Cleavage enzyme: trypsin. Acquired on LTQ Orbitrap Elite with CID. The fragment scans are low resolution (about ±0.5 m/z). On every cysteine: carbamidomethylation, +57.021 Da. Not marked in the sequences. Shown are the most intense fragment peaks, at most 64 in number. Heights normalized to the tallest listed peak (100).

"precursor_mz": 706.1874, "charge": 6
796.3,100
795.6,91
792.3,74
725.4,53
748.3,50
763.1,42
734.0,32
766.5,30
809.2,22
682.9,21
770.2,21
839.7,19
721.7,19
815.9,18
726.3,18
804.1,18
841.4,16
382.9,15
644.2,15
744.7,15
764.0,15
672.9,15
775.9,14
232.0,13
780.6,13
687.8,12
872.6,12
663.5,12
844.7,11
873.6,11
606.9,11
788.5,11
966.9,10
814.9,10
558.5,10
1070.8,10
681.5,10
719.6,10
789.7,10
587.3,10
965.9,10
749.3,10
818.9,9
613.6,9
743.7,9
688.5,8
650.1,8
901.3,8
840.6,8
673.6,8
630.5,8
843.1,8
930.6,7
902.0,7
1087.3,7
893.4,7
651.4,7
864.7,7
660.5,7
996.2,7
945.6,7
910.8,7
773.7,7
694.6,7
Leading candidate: CVEQIIEKDEGPFYTHLGAGPNVAAIREIMEERFGQK 90%
Modifications: only the fixed ones
Molecular formula: C186H291N51O58S2
Calculated monoisotopic mass: 4231.0830 Da
Matched intensity: 19%
Taxon: Homo sapiens
Fragment ions:
y6++	382.9
y7+	893.4
y13++	804.1
y14++	839.7
y20++	1087.3
y21+++	763.1
y25+++	945.6
b5+	630.5
b7+	872.6
b9++	558.5
a2+	232.0
y20+++ or b6-H2O+	725.4